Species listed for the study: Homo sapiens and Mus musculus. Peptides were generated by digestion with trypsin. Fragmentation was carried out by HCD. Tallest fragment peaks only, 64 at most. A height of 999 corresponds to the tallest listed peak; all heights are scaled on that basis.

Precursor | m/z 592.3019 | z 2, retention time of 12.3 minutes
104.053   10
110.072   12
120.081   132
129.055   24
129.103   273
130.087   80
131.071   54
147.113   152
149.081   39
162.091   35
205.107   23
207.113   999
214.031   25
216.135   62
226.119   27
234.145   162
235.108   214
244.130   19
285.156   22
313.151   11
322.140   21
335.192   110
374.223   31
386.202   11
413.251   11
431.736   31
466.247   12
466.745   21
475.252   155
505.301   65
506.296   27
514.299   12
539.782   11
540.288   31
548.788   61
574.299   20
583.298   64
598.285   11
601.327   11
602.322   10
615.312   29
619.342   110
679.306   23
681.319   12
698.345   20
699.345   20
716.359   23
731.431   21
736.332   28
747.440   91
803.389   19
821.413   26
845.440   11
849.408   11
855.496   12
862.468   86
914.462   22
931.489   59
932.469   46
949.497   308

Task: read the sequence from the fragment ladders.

Precursor: m/z 592.3019; charge: 2+; neutral mass: 1182.589 Da.

For the y series, read from the C-terminus and start from water plus a proton (19.018):
y1 147.113: +128.095 = K
y2 234.145: +87.032 = S
y3 335.192: +101.047 = T
y5 505.301: +170.109 = possibly A + V, or G + L/I (order not shown)
y6 619.342: +114.041 = N
y7 747.440: +128.098 = K
y8 862.468: +115.028 = D
y9 949.497: +87.029 = S
Difference between MH+ and the last y ion: 234.10 = possibly A + Y, or F + S, or H + P (order not shown)

b ladder as read from the N-terminus, with a proton (1.007) as the base:
b2 235.108: +234.101 = possibly A + Y, or F + S, or H + P (order not shown)
b3 322.140: +87.032 = S
b? 679.306: +357.166 = a gap (residues unknown)
b? 736.332: +57.026 = G
b? 849.408: +113.076 = L/I
Gap from the last b ion to MH+ - H2O: 316.18 = a gap (residues unknown)

Putting the steps together: [234.101]SDKNGLTSK. This is not a full sequence. Leu and Ile weigh the same, so both are written L.

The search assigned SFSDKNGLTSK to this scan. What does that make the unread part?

SF accounts for the 234.101 gap (calc. 234.100).
Its calculated mass is 1182.588 Da, and the precursor gives 1182.589.

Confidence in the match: 99%
Labelled peaks: 120.081 immonium F, 129.103 y1-H2O, 130.087 y1-NH3, 147.113 y1, 207.113 a2, 216.135 y2-H2O, 234.145 y2, 235.108 b2, 244.130 int. DK, 285.156 int. NGL, 322.140 b3, 335.192 y3, 374.223 y7++, 386.202 int. NGLT, 413.251 int. KNGL, 431.736 y8++, 466.247 y9-H2O++, 475.252 y9++, 505.301 y5, 539.782 y10-H2O++, 548.788 y10++, 583.298 parent-H2O++, 601.327 y6-H2O, 602.322 y6-NH3, 619.342 y6, 679.306 b6, 736.332 b7, 747.440 y7, 821.413 a8, 845.440 y8-NH3, 849.408 b8, 862.468 y8, 931.489 y9-H2O, 932.469 y9-NH3, 949.497 y9